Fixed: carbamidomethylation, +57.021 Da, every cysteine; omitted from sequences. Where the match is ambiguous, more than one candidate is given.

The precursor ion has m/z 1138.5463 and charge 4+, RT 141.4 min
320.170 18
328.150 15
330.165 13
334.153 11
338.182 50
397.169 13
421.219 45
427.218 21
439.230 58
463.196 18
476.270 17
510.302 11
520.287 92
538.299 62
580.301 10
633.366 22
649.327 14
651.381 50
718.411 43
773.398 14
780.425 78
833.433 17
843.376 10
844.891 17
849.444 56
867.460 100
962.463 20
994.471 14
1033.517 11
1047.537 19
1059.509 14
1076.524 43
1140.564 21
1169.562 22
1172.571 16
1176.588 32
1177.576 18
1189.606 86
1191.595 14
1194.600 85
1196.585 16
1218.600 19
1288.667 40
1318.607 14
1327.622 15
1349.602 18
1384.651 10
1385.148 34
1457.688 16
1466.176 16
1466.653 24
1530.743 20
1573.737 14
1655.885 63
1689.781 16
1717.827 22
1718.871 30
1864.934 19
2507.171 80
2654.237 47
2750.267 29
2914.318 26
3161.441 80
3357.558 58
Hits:
1. SIHTVLESPTEPVTEYNFSSNESHFTSELVLNEDNKEVTK (99%)
PTMs: none
Calculated monoisotopic mass: 4550.1613 Da
Intensity explained: 77%
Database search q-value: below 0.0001
Measured neutral mass: 4550.156 Da
Order not fixed by the main ion series: S1-H3, P9-E11, P12-V13, T14-E15, S19-F25, T26-L29, N35-K36, E37-K40
Identified fragments: 320.170 b3-H2O; 328.150 int(PTE); 330.165 int(LES); 338.182 b3; 421.219 b4-H2O; 427.218 int(LESP); 439.230 b4; 476.270 y4; 510.302 a5; 520.287 b5-H2O; 538.299 b5; 633.366 b6-H2O; 651.381 b6; 718.411 y6; 780.425 b7; 833.433 y7; 849.444 b8-H2O; 867.460 b8; 962.463 y8; 1047.537 b10-H2O; 1059.509 y9-NH3; 1076.524 y9; 1172.571 y10-NH3; 1176.588 b11-H2O; 1189.606 y10; 1194.600 b11; 1288.667 y11; 1318.607 y23-H2O^2; 1327.622 y23^2; 1384.651 y24^2; 1457.688 y25-NH3^2; 1466.176 y25^2; 1718.871 y15; 2507.171 y22; 2654.237 y23; 2750.267 y24-H2O; 2914.318 y25-NH3; 3161.441 y27; 3357.558 y29

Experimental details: Sample source (organism): Schistosoma mansoni. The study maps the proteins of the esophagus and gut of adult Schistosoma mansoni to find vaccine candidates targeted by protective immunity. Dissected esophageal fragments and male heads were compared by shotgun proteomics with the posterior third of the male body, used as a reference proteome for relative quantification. Experimental condition: material: male head; time: adult, 45 days after mouse infection; sex: male. Protein digestion was performed with trypsin.